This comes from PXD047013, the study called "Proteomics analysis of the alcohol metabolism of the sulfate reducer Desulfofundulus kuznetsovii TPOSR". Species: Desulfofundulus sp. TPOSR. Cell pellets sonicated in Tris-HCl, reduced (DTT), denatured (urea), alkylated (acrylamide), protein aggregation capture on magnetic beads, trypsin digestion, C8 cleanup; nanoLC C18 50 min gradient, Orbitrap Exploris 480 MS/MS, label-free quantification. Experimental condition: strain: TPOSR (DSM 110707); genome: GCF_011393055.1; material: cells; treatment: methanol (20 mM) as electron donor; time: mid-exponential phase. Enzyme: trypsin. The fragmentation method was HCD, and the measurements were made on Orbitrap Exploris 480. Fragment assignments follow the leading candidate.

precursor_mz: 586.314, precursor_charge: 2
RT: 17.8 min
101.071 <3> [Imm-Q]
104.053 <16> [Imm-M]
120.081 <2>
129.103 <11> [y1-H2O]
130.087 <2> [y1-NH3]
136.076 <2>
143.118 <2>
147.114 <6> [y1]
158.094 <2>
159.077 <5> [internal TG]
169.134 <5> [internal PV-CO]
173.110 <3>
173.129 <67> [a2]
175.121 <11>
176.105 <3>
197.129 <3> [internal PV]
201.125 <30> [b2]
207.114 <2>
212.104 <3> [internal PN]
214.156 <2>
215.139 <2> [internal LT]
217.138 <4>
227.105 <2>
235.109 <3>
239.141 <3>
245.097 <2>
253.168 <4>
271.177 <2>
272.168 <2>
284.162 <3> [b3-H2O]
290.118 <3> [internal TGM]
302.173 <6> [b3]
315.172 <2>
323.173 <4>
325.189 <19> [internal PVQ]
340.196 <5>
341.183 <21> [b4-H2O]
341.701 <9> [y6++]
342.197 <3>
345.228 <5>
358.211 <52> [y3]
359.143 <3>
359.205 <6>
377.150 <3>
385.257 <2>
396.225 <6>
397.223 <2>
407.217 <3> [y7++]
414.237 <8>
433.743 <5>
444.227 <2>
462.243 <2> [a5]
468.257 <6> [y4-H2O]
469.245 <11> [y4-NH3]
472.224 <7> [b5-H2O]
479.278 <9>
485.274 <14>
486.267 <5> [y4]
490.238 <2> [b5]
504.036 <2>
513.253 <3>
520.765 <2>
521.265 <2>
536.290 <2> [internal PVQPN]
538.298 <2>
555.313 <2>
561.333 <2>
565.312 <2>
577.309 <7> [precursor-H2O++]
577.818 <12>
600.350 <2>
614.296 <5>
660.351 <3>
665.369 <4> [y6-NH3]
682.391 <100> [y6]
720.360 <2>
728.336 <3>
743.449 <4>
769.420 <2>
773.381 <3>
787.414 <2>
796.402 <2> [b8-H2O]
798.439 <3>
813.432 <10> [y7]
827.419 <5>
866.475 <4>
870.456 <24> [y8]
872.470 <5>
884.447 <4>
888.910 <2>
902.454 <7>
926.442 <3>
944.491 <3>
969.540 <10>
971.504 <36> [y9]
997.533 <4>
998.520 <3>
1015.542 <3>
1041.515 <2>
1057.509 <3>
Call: SLTGMPVQPNK (near certain)
Mods: none
Theoretical neutral mass: 1170.6067 Da
Explained intensity: 67%
Backbone bonds with an ion: 7 of 10
Protein: 2-isopropylmalate synthase (leuA, A0A1M6E579)
Protein positions: 275-285
Termini: one end was not made by the enzyme